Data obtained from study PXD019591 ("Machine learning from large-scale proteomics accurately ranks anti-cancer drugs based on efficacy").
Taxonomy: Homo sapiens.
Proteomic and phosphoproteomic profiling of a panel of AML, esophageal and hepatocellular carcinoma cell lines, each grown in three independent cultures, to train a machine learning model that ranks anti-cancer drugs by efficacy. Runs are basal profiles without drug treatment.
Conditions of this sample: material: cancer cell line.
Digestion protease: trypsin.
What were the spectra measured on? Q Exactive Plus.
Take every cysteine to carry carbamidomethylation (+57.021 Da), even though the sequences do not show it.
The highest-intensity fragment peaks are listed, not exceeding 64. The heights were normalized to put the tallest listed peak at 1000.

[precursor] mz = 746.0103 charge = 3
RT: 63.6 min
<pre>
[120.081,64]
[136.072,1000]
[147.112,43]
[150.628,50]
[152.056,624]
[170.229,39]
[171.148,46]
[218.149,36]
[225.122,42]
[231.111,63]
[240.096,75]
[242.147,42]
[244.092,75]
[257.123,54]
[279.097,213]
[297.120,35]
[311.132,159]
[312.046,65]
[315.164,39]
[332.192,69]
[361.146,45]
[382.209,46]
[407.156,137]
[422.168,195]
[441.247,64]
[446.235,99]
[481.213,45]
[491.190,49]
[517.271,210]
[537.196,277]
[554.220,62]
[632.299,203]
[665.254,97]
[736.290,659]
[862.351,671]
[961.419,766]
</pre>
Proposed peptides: {"[Gln->pyro-Glu]-QFYDQALQQAVVDDDANNAK": "99%"}
Formula: C96H142N26O36; Calculated mass: 2235.0080 Da; Precursor mass error: +0.5 ppm; Intensity explained: 65%; Protein match: CD81 antigen (CD81, P60033); Position in protein: 125-144; Organism: Homo sapiens; Stretches of unproven order: Q1-Y3, L7-V11
Peaks accounted for:
* 120.08 = immonium F
* 147.11 = y1
* 218.15 = y2
* 231.11 = a2
* 242.15 = int(LQ)
* 244.09 = int(DQ)
* 257.12 = int(QQ)
* 279.10 = int(YD)
* 315.16 = y3-17
* 332.19 = y3
* 407.16 = int(YDQ)
* 422.17 = b3
* 441.25 = int(QALQ)
* 446.24 = y4
* 481.21 = y9(2+)
* 517.27 = y5
* 537.20 = b4
* 554.22 = int(FYDQ)
* 632.30 = y6
* 665.25 = b5
* 736.29 = b6
* 862.35 = y8
* 961.42 = y9